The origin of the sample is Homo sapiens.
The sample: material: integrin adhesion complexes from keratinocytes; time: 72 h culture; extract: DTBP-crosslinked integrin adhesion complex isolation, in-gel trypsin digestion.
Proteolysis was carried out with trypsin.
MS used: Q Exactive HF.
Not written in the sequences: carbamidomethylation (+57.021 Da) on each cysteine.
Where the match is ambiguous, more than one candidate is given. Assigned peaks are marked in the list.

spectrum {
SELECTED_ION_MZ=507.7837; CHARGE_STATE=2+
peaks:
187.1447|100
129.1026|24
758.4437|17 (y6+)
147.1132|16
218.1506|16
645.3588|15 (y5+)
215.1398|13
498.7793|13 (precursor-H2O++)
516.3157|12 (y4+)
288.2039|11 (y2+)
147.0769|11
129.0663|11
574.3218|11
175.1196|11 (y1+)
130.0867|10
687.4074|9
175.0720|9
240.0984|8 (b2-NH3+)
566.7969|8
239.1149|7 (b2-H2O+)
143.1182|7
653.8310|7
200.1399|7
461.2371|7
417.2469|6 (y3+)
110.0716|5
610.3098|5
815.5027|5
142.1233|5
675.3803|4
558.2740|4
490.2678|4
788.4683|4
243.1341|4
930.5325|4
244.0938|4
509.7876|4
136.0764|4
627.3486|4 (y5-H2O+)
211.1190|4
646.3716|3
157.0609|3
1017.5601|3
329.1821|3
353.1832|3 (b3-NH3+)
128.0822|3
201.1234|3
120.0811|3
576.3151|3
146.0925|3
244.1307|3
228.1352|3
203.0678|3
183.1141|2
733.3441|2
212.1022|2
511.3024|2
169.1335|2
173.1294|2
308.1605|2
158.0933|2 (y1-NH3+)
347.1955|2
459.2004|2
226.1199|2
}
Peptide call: QQLEVELR, probability 0.99
Molecular formula: C43H75N13O15
Calculated monoisotopic mass: 1013.5506 Da
Precursor error: +2.3 ppm
Bonds covered: 6 of 7
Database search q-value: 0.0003
From protein: Desmoplakin (DSP, P15924)
Position in protein: 1445-1452
Measured neutral mass: 1013.553 Da